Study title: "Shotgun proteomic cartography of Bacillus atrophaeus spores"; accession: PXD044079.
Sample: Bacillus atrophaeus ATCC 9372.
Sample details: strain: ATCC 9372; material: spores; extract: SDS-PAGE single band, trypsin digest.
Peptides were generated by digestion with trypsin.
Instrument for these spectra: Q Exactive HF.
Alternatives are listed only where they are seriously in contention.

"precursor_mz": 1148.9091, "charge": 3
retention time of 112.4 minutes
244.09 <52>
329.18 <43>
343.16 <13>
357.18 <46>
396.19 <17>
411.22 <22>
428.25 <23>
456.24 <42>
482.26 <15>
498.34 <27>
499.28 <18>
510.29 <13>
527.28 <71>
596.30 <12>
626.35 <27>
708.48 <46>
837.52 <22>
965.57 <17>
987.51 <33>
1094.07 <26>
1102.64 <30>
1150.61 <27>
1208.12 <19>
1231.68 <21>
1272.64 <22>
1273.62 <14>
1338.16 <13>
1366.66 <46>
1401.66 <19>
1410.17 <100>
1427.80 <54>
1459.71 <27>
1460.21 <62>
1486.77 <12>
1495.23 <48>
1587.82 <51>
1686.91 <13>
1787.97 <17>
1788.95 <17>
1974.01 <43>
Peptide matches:
- AGDLVAVSGMEDINVGETVC(cam)PVEHQEPLPILR (99%)
Mass error: -0.3 ppm; Matched intensity: 90%; From protein: Large ribosomal subunit assembly factor BipA (bipA, A0ABM5LW21); Location: 272-303; Protein's organism: Bacillus atrophaeus; Neutral mass: 3443.705 Da; Residues whose order the peaks leave open: A1-D3, N14-V15, G16-E17, P21-V22, P27-L28, P29-R32
Matched peaks: b3 (244.09), a4 (329.18), int. DIN (343.16), b4 (357.18), a5 (428.25), b5 (456.24), y4 (498.34), a6 (499.28), b6 (527.28), b7 (626.35), y6 (708.48), y7 (837.52), y8 (965.57), y17^2+ (987.51), y19^2+ (1094.07), y9 (1102.64), y20^2+ (1150.61), y21^2+ (1208.12), y10 (1231.68), y22^2+ (1272.64), y23^2+ (1338.16), y24^2+ (1366.66), y25-NH3^2+ (1401.66), y25^2+ (1410.17), y12 (1427.80), y26^2+ (1459.71), y26^2+ iso1 (1460.21), y27^2+ (1495.23), y13 (1587.82), y14 (1686.91), y15 (1787.97), y17 (1974.01)